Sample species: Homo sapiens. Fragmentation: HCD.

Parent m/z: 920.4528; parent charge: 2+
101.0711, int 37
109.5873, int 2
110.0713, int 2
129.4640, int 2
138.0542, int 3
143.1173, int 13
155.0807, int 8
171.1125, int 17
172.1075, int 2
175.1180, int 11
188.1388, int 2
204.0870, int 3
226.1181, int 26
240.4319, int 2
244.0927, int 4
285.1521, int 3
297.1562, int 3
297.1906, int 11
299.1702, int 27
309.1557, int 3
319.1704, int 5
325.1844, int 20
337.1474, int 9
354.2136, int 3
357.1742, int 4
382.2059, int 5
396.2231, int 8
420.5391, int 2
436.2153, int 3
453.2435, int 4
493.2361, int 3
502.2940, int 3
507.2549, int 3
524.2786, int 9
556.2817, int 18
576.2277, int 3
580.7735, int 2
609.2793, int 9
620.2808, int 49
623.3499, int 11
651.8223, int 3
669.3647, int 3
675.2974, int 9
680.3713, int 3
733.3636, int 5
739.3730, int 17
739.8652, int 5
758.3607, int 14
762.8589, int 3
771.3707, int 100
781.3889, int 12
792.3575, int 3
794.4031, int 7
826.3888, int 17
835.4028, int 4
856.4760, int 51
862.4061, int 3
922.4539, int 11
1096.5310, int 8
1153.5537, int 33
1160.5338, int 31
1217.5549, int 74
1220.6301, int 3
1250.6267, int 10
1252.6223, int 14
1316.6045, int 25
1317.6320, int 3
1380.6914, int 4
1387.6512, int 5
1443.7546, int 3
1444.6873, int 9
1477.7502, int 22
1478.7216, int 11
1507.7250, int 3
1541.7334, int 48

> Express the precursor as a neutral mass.
From (m/z − 1.00728) × 2 we get 1838.891 Da.

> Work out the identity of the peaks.
175.12 is y1, 319.17 is y3, 620.28 is y6, 733.36 is y7, 862.41 is y8, 1160.53 is y11, 580.77 is y11++, 1217.55 is y12, 609.28 is y12++, 1387.65 is y14, 1444.69 is y15, 1541.73 is y16, 771.37 is y16++, 835.40 is y17++, 171.11 is b2, 299.17 is b3, 396.22 is b4, 453.24 is b5, 524.28 is b6, 623.35 is b7, 680.37 is b8, 1220.63 is b13, 556.28 is y6-CH4SO, 669.36 is y7-CH4SO, 1096.53 is y11-CH4SO, 1153.55 is y12-CH4SO, 1252.62 is y13-CH4SO, 1380.69 is y15-CH4SO, 739.37 is y16-CH4SO++, 762.86 is y16-NH3++, 826.39 is y17-H2O++, 436.22 is b5-NH3, 507.25 is b6-NH3, 143.12 is a2, 155.08 is int PG, 226.12 is int QP, 244.09 is int NE, 325.18 is int VQP, 357.17 is int NEL, 382.21 is int VQPG, 101.07 is imm(Q)

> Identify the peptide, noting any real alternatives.
AVQPGAVGPSNELPGM[+15.9949]SGR [very strong, 99%]

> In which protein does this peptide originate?
Synaptopodin-2 (SYNPO2, Q9UMS6), residues 853 to 871.